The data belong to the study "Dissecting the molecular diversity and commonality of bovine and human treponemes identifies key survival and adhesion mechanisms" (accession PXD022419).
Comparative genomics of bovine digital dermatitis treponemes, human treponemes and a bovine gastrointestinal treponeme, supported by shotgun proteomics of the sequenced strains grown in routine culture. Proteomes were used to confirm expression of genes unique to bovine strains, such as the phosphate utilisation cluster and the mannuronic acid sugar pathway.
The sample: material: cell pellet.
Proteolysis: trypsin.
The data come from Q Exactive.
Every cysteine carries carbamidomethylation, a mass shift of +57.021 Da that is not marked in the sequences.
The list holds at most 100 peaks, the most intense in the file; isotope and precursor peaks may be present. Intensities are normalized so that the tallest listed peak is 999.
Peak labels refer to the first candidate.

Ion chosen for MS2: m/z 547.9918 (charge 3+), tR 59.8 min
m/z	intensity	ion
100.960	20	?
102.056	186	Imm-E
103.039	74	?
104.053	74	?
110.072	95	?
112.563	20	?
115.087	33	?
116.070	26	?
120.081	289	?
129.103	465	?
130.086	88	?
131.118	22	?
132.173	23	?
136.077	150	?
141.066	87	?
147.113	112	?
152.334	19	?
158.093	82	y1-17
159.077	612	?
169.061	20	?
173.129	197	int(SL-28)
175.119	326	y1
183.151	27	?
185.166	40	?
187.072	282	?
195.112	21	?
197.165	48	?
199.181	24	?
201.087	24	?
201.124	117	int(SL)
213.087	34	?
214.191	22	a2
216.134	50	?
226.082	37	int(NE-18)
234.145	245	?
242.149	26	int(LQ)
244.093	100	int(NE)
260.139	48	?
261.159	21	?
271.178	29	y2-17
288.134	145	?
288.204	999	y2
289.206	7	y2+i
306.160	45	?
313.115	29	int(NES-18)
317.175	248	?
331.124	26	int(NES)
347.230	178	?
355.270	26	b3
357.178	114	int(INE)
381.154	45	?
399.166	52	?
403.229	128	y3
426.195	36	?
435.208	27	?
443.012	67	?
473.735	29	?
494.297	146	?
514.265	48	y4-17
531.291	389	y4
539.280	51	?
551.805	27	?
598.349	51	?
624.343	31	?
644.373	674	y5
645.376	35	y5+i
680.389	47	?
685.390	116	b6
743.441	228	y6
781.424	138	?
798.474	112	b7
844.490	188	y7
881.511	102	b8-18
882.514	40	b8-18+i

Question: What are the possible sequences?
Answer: KLINESLTVLQDLR
ID confidence: 99%
Other contenders: none

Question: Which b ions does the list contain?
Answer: b3, b6 and b7.

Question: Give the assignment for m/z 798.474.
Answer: What appears at m/z 798.474 is b7, namely the first 7 residues (KLINESL), charge 1+.

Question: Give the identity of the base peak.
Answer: You are looking at y2 at m/z 288.204, which corresponds to the last 2 residues (LR), charge 1+.

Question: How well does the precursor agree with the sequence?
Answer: Error in ppm: +4.5 (calculated m/z 547.9893).